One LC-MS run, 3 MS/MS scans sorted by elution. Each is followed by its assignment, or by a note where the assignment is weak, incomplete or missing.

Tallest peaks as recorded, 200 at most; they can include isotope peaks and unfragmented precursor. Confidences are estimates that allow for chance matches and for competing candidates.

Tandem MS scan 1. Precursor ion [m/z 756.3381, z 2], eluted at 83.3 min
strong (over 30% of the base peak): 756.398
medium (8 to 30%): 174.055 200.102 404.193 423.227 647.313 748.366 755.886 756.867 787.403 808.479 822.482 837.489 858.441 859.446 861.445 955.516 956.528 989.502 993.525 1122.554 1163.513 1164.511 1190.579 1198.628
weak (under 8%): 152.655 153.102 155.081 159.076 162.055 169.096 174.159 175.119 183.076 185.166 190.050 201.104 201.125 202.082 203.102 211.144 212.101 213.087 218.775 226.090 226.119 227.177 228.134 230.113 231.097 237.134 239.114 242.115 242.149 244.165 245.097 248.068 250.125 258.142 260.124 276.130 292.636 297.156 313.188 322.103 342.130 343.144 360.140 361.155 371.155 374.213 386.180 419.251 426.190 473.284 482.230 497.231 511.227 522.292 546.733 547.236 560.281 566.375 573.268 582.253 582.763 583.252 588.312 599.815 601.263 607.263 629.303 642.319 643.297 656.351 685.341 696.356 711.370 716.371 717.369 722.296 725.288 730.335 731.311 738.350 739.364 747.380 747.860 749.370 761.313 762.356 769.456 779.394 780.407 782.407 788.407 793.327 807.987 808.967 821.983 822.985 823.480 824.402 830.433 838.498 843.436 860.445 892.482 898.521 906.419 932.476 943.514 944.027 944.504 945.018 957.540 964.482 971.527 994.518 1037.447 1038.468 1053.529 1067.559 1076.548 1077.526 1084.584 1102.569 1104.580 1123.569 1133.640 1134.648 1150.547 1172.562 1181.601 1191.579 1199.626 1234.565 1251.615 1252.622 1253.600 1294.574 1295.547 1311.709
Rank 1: C(cam)SILMLADSESER as its M+1 isotope
Certainty: very weak, 35%
Identified fragments: 175.119: y1; 248.068: b2; 343.144: b3-H2O; 361.155: b3; 607.263: y5; 722.296: y6; 793.327: y7; 906.419: y8; 1150.547: y10

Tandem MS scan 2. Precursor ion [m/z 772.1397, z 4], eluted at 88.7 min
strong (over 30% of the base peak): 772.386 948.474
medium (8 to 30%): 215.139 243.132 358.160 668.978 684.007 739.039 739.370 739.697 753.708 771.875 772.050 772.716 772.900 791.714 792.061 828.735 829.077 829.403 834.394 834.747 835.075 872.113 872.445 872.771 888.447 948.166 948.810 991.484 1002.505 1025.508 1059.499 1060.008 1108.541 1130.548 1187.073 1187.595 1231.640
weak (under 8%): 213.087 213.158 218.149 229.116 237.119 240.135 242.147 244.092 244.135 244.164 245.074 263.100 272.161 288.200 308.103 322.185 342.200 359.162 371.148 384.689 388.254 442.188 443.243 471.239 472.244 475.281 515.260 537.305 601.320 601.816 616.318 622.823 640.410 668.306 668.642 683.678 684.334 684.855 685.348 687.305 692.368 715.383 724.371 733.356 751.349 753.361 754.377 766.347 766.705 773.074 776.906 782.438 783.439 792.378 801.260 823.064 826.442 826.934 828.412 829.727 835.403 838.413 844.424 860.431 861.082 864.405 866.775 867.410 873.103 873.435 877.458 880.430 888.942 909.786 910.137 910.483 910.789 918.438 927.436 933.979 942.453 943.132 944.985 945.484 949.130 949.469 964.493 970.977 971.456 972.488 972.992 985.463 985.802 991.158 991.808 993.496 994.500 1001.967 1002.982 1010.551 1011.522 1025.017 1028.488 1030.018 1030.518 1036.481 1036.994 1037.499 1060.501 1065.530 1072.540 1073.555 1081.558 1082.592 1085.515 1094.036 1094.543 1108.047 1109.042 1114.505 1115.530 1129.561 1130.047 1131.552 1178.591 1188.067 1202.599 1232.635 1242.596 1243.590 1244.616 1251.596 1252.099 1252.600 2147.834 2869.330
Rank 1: LEDLLQDAQDEKEQLNEYKGHLSGLAK as its M+1 isotope
Certainty: moderate, 65%
Close rivals: LEDLLQDAQ(deam)DEKEQLNEYKGHLSGLAK [very weak, 10%]; LEDLLQ(deam)DAQDEKEQLNEYKGHLSGLAK [very weak, 5%]
Identified fragments (first sequence): 215.139: a2; 218.149: y2; 243.132: b2; 244.135: b2 M+1; 358.160: b3; 359.162: b3 M+1; 388.254: y4; 443.243: a4; 471.239: b4; 472.244: b4 M+1; 475.281: y5; 537.305: y10++; 715.383: y13++; 782.438: y8; 783.439: y8 M+1; 791.714: y21+++; 834.394: y22+++; 872.113: y23+++; 872.445: y23+++ M+1; 880.430: b8-H2O; 909.786: y24+++; 972.488: y17++; 972.992: y17++ M+1; 991.158: y26+++; 991.484: y26+++ M+1; 1030.018: y18++; 1030.518: y18++ M+1; 1085.515: y19-NH3++; 1094.036: y19++; 1094.543: y19++ M+1; 1129.561: y20++; 1187.073: y21++; 1242.596: y22-NH3++

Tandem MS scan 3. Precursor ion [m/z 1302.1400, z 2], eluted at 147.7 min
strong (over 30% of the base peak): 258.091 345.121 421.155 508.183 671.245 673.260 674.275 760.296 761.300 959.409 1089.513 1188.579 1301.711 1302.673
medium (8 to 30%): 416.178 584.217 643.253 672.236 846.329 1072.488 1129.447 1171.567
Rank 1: QQFTDDQLLVLTDLLVSPC(cam)YYA as its M+1 isotope
Certainty: weak, 60%
Identified fragments: 258.091: internal-PC(cam); 345.121: internal-SPC(cam); 416.178: y3; 508.183: internal-SPC(cam)Y; 584.217: internal-PC(cam)YY; 673.260: y5; 760.296: y6; 761.300: y6 M+1; 846.329: b7-NH3; 959.409: b8-NH3; 1072.488: b9-NH3; 1089.513: b9; 1188.579: b10

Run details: Source organism: Cricetulus griseus. Experimental condition: strain: CHO-K1 (monoclonal antibody producing); material: cells; medium: SFM-II; treatment: 37 °C (no shift). Digestion protease: trypsin. Spectra from Orbitrap Eclipse, fragmentation method HCD.